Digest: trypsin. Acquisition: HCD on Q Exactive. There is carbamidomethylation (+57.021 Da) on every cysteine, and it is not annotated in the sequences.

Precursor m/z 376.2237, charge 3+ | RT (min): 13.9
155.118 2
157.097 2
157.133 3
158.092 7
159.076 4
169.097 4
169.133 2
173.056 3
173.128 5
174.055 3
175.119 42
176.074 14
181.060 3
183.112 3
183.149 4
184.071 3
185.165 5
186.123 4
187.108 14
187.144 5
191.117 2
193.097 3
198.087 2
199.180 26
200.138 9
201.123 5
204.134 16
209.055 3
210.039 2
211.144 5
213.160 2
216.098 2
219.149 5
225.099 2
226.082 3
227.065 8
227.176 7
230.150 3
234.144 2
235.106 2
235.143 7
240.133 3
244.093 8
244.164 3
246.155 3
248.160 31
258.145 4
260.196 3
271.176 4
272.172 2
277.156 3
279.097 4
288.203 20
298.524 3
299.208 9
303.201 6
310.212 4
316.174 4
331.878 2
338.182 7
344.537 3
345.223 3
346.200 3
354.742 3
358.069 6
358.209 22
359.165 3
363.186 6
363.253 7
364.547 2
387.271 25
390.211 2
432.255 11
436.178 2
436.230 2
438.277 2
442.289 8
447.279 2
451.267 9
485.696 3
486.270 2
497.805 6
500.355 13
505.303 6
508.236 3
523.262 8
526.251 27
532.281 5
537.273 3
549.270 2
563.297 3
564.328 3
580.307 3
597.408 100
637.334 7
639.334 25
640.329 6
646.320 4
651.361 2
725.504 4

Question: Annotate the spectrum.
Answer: y1 at 175.119, y2 at 288.203, y3 at 387.271, y4 at 500.355, y5 at 597.408, y5++ at 299.208, y6 at 725.504, y6++ at 363.253, y8++ at 442.289, b2 at 244.093, y1-NH3 at 158.092, y2-NH3 at 271.176, y6-NH3++ at 354.742, y9-NH3++ at 497.805, b2-H2O at 226.082, b2-NH3 at 227.065, a2 at 216.098, internal PLV at 310.212

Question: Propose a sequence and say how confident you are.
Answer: DQSAKPLVIR
Match confidence: confident

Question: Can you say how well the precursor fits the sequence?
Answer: The error is -1.2 ppm, given a calculated m/z of 376.2241.

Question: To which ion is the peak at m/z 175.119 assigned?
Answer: The peak at m/z 175.119 comes from y1, that is, the last residue (R), charge 1+.